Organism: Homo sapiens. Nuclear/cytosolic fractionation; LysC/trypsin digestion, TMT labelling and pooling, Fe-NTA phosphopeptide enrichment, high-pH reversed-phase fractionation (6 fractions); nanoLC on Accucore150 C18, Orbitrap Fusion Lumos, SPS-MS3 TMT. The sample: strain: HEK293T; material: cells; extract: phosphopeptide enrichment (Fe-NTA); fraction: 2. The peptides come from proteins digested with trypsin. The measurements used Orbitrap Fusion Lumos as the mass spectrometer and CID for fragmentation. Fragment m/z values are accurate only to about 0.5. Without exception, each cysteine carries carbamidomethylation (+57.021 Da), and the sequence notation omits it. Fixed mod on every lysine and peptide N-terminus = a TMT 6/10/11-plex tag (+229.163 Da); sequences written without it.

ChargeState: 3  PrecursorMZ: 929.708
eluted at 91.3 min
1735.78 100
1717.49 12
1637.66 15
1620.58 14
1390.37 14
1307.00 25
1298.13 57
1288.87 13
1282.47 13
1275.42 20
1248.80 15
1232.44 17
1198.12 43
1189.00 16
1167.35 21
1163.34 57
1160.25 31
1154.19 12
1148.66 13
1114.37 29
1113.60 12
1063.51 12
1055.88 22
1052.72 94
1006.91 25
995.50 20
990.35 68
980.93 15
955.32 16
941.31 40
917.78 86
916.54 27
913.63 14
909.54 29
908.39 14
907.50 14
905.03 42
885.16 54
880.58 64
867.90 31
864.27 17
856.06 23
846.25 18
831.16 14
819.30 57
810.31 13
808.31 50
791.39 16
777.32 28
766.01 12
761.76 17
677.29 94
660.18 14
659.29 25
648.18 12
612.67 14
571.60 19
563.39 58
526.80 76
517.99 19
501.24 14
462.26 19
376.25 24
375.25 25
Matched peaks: y3 375.25, y4 462.26, y5 563.39, y6 677.29, y7 808.31, y8 955.32, y9 1052.72, y9++ 526.80, y10 1167.35, y11 1282.47, b3 501.24, b4 648.18, b5 777.32, b6 864.27, b8 1160.25, b9 1275.42, b10 1390.37, b12 1620.58, b13 1735.78, b15++ 990.35, b16++ 1055.88, b18++ 1163.34, b21++ 1307.00, y6-H2O 659.29, y7-NH3 791.39, y16-H3PO4++ 913.63, b6-H2O 846.25, b12-H3PO4++ 761.76, b13-H3PO4 1637.66, b13-H2O 1717.49, b13-H3PO4++ 819.30, b14-H3PO4++ 867.90, b15-H3PO4++ 941.31, b16-H3PO4++ 1006.91, b18-H3PO4++ 1114.37, b19-H2O++ 1198.12, b21-H2O++ 1298.13
Assignment: GVDFESS[Phospho]EDDDDDPFMNTSSLR
Conf.: 0.75
Next best: GVDFES[Phospho]SEDDDDDPFMNTSSLR, 0.25
Protein match: Double-strand break repair protein MRE11 (MRE11, P49959) | Species: Homo sapiens | Precursor neutral mass: 2786.102 Da